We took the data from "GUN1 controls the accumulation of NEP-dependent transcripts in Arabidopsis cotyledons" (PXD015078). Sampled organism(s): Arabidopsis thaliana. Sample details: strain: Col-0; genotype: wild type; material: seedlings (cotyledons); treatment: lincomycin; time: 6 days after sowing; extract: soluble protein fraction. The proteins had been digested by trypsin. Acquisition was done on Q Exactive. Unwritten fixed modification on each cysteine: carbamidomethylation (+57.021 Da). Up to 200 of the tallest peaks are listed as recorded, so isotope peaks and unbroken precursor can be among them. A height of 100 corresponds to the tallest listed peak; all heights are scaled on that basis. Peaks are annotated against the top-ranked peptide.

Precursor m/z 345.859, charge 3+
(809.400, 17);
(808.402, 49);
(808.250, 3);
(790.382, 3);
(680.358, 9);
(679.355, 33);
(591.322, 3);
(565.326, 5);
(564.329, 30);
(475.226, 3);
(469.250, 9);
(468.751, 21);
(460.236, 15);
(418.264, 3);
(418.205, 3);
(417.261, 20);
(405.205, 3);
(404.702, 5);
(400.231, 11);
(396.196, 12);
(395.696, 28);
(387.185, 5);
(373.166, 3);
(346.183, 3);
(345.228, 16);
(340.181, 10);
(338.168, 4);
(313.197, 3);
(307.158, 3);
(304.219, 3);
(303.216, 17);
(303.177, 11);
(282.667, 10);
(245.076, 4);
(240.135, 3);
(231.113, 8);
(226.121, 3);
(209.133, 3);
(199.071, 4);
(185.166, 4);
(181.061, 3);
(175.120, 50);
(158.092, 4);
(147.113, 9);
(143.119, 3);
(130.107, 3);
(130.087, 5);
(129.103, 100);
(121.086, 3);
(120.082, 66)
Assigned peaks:
175.120: y1
303.216: y2
417.261: y3
209.133: y3 2+
564.329: y4
282.667: y4 2+
679.355: y5
340.181: y5 2+
808.402: y6
404.702: y6 2+
468.751: y7 2+
158.092: y1-NH3
400.231: y3-NH3
790.382: y6-H2O
395.696: y6-H2O 2+
460.236: y7-NH3 2+
245.076: int. ED
120.082: immonium F
121.086: immonium F isotope
304.219: y2 isotope
396.196: y6-H2O 2+ isotope
405.205: y6 2+ isotope
418.264: y3 isotope
469.250: y7 2+ isotope
680.358: y5 isotope
809.400: y6 isotope
Best candidate: VKEDFNKR (high)
PTMs: none | Molecular formula: C45H74N14O14 | Calculated mass: 1034.5509 Da | Share of listed intensity explained: 67% | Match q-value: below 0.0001 | Observed mass: 1034.555 Da